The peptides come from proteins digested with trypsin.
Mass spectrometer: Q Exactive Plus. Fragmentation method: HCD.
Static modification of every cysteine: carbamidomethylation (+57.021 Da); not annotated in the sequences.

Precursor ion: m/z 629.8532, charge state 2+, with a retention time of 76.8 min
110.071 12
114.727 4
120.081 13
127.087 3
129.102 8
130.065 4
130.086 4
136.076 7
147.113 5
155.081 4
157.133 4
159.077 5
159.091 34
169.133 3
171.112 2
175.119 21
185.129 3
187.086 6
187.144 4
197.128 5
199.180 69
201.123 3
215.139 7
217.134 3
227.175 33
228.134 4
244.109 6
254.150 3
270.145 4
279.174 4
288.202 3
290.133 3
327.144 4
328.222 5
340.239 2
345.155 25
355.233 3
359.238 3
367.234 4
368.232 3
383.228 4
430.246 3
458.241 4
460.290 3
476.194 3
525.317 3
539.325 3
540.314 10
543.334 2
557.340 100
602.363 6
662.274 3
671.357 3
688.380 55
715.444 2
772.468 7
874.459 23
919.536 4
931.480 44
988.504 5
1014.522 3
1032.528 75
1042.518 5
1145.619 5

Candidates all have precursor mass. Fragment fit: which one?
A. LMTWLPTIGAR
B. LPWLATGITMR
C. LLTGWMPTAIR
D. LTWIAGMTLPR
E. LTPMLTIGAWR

C: LLTGWMPTAIR. b and y ions that find a matching peak: 2 for A, 2 for B, 13 for C, 4 for D and 3 for E.

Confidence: 99%
Peak annotations: 159.077 (int TG); 159.091 (immonium W); 175.119 (y1); 187.144 (int LT-CO); 197.128 (int LT-H2O); 199.180 (a2); 215.139 (int LT); 227.175 (b2); 244.109 (int GW); 270.145 (int PTA); 279.174 (y5++); 288.202 (y2); 327.144 (int TGW-H2O); 328.222 (b3); 345.155 (int TGW); 359.238 (y3); 367.234 (b4-H2O); 383.228 (int PTAI); 458.241 (int LTGW); 460.290 (y4); 476.194 (int TGWM); 539.325 (y5-H2O); 540.314 (y5-NH3); 557.340 (y5); 671.357 (y6-NH3); 688.380 (y6); 874.459 (y7); 931.480 (y8); 1014.522 (y9-H2O); 1032.528 (y9); 1145.619 (y10)
Apparently also in the isolation window: IAGPFGLSLVQR/2 at m/z 629.37, with 185.129 (b2); 602.363 (y5); 715.444 (y6); 772.468 (y7); 919.536 (y8)